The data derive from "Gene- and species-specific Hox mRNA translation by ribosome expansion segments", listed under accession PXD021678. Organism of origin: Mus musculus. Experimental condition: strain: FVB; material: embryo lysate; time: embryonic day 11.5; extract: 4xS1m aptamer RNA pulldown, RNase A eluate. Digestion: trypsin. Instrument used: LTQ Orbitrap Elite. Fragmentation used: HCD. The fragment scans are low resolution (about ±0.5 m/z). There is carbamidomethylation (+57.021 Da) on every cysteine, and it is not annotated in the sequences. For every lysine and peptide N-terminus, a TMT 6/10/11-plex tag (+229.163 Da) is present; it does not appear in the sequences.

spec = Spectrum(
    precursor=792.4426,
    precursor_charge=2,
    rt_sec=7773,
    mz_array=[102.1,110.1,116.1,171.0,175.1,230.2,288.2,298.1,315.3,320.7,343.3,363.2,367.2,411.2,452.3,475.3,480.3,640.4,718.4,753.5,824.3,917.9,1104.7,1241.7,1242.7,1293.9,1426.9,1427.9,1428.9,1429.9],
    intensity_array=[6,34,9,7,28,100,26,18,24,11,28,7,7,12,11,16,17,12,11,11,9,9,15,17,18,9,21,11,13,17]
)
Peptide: LHCLLTAEELR - 0.99
Modifications: only the fixed ones
Molecular formula: C66[13C]4H119N18[15N]O20S
Mass error: +0.2 ppm
Backbone bonds with an ion: 7 of 10
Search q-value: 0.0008
Protein: Endoribonuclease Dicer (Dicer1, Q8R418)
Species: Mus musculus
Neutral mass: 1582.871 Da
Matched peaks: 110.1 is immonium H | 175.1 is y1+ | 288.2 is y2+ | 315.3 is a1+ | 343.3 is b1+ | 452.3 is a2+ | 475.3 is b6-H2O++ | 480.3 is b2+ | 640.4 is b3+ | 718.4 is y6+ | 753.5 is b4+ | 1104.7 is y9+ | 1241.7 is y10+